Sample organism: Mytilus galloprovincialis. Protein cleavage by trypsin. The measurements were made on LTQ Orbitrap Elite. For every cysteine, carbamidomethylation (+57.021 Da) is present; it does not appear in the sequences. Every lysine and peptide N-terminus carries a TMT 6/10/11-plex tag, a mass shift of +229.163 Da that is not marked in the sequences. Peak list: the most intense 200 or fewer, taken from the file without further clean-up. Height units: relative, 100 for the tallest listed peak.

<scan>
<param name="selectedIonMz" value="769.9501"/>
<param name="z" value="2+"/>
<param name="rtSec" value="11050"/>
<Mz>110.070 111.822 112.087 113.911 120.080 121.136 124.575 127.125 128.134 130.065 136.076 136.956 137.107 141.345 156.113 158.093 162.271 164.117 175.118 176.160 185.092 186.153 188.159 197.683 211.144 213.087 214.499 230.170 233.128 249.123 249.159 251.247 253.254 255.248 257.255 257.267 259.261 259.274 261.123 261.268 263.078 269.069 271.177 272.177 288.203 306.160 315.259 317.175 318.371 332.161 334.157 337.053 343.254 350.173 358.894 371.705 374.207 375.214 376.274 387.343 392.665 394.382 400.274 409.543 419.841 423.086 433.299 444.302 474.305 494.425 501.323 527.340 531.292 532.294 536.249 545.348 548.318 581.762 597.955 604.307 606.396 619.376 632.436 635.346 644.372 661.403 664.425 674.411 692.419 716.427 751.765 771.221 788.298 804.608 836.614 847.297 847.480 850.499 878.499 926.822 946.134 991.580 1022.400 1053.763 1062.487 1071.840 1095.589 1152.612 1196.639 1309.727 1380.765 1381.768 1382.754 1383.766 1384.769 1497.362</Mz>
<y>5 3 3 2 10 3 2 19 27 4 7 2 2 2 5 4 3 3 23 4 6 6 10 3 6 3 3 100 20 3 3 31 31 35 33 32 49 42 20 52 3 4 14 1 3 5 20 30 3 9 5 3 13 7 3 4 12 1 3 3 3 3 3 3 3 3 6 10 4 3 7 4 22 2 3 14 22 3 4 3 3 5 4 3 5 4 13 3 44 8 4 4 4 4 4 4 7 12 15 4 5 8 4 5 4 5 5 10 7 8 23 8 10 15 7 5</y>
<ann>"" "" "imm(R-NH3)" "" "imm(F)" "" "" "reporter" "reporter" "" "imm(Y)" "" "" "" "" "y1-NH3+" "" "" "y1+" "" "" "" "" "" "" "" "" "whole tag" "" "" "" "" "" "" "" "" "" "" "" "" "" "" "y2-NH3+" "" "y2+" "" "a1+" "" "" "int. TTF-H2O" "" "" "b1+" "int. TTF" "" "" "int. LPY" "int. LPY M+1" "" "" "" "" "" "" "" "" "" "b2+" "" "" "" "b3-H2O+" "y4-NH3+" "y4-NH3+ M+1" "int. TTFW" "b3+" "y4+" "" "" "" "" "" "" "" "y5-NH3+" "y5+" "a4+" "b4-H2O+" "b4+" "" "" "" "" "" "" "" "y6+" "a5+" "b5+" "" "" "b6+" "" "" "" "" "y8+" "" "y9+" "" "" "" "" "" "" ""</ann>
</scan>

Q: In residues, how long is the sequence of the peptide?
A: Residue count: 10.

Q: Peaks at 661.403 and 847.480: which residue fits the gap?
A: Here the gap is 186.077, a match for tryptophan (W) with its residue mass of 186.079.

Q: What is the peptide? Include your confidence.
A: {"ITTFWLPYIR": "99%"}

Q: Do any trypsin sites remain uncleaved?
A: Missed sites: 0.